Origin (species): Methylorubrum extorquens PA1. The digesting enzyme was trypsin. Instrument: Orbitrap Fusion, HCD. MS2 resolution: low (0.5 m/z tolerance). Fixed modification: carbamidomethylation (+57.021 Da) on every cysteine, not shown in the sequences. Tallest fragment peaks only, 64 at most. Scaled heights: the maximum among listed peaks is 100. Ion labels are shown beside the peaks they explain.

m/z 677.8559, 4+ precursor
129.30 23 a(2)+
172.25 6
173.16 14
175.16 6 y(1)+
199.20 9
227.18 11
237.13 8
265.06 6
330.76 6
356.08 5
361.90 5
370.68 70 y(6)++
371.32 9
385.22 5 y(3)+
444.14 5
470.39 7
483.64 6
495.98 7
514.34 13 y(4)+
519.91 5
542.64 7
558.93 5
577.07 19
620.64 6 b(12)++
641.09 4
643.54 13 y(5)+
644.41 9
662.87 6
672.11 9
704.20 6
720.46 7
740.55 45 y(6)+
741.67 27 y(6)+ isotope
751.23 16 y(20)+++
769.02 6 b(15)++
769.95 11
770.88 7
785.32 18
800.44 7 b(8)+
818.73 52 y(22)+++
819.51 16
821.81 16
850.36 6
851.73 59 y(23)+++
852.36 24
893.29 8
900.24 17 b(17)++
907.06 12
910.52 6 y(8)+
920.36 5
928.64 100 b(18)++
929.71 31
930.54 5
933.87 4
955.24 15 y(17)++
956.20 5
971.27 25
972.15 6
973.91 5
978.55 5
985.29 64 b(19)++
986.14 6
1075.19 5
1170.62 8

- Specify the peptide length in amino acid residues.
  25 amino acid residues.

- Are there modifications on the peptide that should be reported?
  Negative.

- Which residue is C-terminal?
  That is arginine (R).

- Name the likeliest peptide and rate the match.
  * GVVTTARDPEGRPTVFDGLPEELPR | 0.99

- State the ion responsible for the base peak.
  The signal at m/z 928.64 corresponds to b(18)++, namely the first 18 residues (GVVTTARDPEGRPTVFDG), charge 2+.